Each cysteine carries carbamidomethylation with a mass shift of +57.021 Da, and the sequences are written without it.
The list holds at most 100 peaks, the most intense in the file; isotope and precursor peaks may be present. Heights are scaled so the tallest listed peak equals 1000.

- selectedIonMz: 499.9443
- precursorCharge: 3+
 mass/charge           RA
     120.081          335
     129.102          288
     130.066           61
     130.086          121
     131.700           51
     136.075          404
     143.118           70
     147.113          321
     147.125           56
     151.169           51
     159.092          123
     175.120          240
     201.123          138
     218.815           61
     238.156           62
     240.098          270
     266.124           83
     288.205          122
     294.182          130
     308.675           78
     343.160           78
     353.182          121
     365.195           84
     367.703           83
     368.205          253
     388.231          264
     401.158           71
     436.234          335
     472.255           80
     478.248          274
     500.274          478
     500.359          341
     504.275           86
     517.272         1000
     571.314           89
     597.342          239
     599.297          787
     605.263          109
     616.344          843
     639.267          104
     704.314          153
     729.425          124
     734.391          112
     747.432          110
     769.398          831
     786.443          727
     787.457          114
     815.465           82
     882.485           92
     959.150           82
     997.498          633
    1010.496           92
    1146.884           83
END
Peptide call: HQVAYLGLVENVR
Chance of being right: 99%
Other contenders: nothing close
Molecular formula: C67H108N20O19
Bond coverage: 10 of 12
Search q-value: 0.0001
Stretches of unproven order: H1-Q2, N11-V12
Identified fragments: y4 517.272, y5 616.344, b7 769.398, b5 599.297, y7 786.443, imm(Y) 136.075, b4 436.234, y3 388.231, y1 175.120, y6 729.425, b8 882.485, b3 365.195, b2 266.124, y5^2+ 308.675, internal VEN 343.160

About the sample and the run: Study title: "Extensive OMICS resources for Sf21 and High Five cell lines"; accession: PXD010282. The study's record names Spodoptera frugiperda and Trichoplusia ni. The sample: strain: High Five; material: cells; extract: tryptic peptides, high pH reversed-phase prefractionated; method: MaxQuant Andromeda peak list, HCD FTMS. Cleaved with trypsin. The peak lists were processed by MaxQuant, which moves fragments of known charge to their 1+ m/z.